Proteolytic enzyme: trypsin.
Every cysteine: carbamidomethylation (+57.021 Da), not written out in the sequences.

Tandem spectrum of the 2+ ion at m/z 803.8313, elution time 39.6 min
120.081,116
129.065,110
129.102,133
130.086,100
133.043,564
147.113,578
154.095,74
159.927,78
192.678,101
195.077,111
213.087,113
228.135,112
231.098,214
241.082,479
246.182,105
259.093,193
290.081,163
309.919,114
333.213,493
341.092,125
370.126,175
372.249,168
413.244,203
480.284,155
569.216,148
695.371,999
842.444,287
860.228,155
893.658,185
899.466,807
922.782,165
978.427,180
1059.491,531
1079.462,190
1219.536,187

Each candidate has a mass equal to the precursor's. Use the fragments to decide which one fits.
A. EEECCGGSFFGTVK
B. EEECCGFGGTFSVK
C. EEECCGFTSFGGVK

It is B, EEECCGFGGTFSVK. Per candidate, the matched b and y ions number 7 for A, 10 for B and 8 for C.

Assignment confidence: 99%
Interpreted peaks: 147.113 (y1), 246.182 (y2), 333.213 (y3), 480.284 (y4), 695.371 (y7), 842.444 (y8), 899.466 (y9), 1059.491 (y10), 1219.536 (y11), 259.093 (b2), 129.102 (y1-H2O), 130.086 (y1-NH3), 241.082 (b2-H2O), 370.126 (b3-H2O), 231.098 (a2), 290.081 (internal-EC), 120.081 (immonium F), 133.043 (immonium C(cam))